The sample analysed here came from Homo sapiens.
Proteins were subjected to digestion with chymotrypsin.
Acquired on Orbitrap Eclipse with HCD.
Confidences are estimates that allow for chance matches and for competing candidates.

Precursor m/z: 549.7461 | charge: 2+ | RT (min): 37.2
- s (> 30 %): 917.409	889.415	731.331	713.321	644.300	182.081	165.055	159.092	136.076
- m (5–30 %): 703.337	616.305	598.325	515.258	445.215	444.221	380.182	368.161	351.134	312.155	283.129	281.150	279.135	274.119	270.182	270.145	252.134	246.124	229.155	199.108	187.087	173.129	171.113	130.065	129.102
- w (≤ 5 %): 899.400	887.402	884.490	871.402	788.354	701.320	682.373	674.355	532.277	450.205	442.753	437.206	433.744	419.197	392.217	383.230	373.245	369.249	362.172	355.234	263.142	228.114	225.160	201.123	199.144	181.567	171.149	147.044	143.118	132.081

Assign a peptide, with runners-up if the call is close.
SRAEAESWY (very high)

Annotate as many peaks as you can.
136.08 -> Imm-Y; 159.09 -> Imm-W; 182.08 -> y1; 246.12 -> internal-SW-CO; 274.12 -> internal-SW; 368.16 -> y2; 444.22 -> b4; 450.21 -> b8-H2O 2+; 515.26 -> b5; 616.31 -> a6; 644.30 -> b6; 703.34 -> a7; 713.32 -> b7-H2O; 731.33 -> b7; 889.42 -> a8; 899.40 -> b8-H2O; 917.41 -> b8